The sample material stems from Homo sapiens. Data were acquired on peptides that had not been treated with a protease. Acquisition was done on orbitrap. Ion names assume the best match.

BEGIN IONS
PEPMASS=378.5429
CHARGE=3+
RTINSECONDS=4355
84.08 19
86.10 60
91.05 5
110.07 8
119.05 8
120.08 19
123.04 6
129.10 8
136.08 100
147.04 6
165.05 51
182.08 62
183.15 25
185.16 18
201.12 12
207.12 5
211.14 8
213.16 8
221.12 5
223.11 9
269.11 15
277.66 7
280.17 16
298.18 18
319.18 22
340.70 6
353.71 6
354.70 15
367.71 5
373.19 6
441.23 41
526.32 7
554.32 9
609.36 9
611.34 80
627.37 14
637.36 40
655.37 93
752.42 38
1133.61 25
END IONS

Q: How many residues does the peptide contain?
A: It contains 9 residues.

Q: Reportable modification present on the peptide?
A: No modifications to list.

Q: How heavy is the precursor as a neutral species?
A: 1132.607 Da, found by subtracting 1.00728 from the m/z and multiplying the difference by 3.

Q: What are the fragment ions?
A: y1 +Y (182.08), y2 +S (269.11), b3 +RFH (441.23), b3^2+ (221.12), b4 +L (554.32), b4^2+ (277.66), b5 +T (655.37), b6 +P (752.42), b5-H2O (637.36), b5-H2O^2+ (319.18), b6-H2O^2+ (367.71), a5 (627.37), parent (1133.61), int(PL-CO) (183.15), int(LS) (201.12), int(PL) (211.14), int(PLS-H2O) (280.17), int(PLS) (298.18), immonium L/I (86.10), immonium H (110.07), immonium F (120.08), immonium Y (136.08)

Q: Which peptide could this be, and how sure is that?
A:
1. RFHLTPLSY [0.99]

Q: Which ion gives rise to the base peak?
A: That peak, m/z 136.08, is immonium Y: the immonium ion of tyrosine.

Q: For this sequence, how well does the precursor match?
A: Theory gives m/z 378.5416; the error is then +3.5 ppm.

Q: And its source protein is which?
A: Splicing factor 3B subunit 3 (SF3B3, Q15393), residues 728 to 736.

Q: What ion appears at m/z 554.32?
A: The ion b4 accounts for m/z 554.32: the first 4 residues (RFHL), charge 1+.